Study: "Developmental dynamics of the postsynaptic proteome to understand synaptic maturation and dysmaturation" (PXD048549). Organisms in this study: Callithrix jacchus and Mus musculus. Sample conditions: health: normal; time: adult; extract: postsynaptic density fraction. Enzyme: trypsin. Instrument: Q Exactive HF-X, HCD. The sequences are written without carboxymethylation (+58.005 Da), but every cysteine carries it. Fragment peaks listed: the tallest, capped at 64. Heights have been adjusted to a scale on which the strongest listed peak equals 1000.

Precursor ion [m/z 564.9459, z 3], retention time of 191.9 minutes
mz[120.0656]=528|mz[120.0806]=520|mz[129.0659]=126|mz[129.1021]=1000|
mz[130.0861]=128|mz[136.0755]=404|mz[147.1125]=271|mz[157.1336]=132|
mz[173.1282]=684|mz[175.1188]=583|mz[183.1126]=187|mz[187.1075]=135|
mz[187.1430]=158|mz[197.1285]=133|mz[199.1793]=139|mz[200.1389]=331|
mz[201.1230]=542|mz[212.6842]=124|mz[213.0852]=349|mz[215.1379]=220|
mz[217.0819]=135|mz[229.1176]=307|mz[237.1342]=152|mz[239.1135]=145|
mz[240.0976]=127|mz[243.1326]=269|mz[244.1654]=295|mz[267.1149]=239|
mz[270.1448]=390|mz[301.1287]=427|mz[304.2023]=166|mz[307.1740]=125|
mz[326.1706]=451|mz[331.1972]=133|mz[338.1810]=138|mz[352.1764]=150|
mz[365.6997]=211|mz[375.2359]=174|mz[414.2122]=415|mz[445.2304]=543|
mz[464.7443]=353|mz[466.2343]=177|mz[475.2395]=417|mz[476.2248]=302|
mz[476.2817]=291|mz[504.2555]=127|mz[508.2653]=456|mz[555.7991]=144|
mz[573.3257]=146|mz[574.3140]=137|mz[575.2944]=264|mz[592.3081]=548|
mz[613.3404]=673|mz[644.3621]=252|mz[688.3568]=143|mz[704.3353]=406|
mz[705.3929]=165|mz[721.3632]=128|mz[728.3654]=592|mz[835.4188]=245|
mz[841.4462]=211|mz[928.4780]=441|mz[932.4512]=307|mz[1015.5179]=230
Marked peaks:
147.1125,y1
244.1654,y2
331.1972,y3
592.3081,y5
705.3929,y6
301.1287,b2
414.2122,b3
129.1021,y1-H2O
130.0861,y1-NH3
120.0806,imm F
136.0755,imm Y
ID: YHLPSSSDTLFNSPK
Estimated confidence: 99%
Next best: none
Modified residues: none
Elemental formula: C76H113N19O25
Error: +0.2 ppm
Share of listed intensity explained: 23%
Cleavages seen: 7 of 14
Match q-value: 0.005
Termini: one end was not made by the enzyme